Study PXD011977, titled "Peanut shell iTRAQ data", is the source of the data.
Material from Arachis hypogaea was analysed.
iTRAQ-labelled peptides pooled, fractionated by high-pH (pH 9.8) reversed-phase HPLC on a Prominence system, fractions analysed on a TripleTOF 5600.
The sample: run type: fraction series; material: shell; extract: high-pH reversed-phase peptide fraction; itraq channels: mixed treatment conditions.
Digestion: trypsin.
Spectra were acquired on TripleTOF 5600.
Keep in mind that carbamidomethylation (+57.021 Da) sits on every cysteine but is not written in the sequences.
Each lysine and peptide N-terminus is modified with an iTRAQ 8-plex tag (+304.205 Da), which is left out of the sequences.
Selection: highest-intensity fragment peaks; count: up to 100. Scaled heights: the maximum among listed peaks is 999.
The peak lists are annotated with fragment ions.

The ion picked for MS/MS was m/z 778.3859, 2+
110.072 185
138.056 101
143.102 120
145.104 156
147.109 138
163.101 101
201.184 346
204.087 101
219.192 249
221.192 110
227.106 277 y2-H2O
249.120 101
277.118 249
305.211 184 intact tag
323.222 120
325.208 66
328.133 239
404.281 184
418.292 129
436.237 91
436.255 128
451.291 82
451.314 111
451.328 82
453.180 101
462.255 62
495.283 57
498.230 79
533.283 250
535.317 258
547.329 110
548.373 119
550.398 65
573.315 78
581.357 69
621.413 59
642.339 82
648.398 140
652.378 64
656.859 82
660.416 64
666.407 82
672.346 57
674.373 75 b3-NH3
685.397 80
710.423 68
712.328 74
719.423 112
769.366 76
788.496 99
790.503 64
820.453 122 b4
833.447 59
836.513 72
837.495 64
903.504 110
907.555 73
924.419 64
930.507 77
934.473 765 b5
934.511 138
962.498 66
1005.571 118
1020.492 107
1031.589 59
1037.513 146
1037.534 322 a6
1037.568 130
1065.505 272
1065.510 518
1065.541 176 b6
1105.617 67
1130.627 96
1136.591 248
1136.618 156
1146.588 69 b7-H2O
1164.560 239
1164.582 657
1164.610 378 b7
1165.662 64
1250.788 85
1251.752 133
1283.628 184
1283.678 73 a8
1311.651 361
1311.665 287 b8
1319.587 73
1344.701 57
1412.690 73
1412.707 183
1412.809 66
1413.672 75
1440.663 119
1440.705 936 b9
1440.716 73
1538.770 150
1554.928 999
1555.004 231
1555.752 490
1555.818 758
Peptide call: RETENMVFEP
Estimated probability: 98%
Lower-ranked matches: none in contention
Modifications: only the fixed ones
Formula: C60[13C]7H106N17[15N]O22S
Theoretical neutral mass: 1554.7655 Da
Error: -5.3 ppm
Explained intensity: 22%
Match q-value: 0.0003
Species: Arachis hypogaea
Observed mass: 1554.757 Da
Order not fixed by the main ion series: R1-E4